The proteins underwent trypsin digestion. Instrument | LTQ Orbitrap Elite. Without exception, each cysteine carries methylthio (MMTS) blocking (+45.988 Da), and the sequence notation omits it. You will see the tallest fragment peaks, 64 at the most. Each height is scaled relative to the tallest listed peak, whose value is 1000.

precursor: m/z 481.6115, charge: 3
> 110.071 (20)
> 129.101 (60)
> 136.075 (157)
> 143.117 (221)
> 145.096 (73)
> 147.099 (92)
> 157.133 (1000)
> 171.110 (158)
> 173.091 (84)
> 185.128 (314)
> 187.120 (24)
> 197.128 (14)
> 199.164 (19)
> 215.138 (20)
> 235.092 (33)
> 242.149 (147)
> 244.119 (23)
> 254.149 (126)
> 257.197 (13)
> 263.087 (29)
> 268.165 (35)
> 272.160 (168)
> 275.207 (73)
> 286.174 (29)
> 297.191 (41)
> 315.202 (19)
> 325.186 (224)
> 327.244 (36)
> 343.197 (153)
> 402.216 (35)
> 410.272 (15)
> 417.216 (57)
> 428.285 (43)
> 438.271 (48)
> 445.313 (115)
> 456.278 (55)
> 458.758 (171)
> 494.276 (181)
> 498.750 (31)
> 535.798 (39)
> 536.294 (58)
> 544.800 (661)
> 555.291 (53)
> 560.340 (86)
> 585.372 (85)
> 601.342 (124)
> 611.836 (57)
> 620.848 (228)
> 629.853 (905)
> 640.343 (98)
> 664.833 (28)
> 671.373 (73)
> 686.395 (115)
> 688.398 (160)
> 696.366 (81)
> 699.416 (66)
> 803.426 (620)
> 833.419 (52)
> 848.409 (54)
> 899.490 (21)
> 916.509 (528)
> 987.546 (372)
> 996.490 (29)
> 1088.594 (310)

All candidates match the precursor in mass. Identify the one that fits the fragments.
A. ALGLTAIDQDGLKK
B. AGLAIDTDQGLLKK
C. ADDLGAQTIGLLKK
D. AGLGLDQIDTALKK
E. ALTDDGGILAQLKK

ALGLTAIDQDGLKK, labeled A. b and y ions matched to peaks: 18 for A, 4 for B, 2 for C, 4 for D and 5 for E.

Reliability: 0.99
Fragment ions: y1-H2O = 129.101 | internal TA-CO = 145.096 | a2 = 157.133 | internal TA = 173.091 | b2 = 185.128 | internal LT-H2O = 197.128 | internal LT = 215.138 | b3 = 242.149 | y2-H2O = 257.197 | internal LTA-H2O = 268.165 | y5-NH3++ = 272.160 | y2 = 275.207 | internal LTA = 286.174 | internal GLTA = 343.197 | y7++ = 402.216 | y4-NH3 = 428.285 | b5-H2O = 438.271 | y4 = 445.313 | b5 = 456.278 | y8++ = 458.758 | y9++ = 494.276 | y10-H2O++ = 535.798 | y10++ = 544.800 | y5 = 560.340 | y11++ = 601.342 | y12-H2O++ = 620.848 | y12++ = 629.853 | b13-NH3++ = 640.343 | y6-NH3 = 671.373 | y13++ = 686.395 | y6 = 688.398 | y7 = 803.426 | y8-NH3 = 899.490 | y8 = 916.509 | y9 = 987.546 | y10 = 1088.594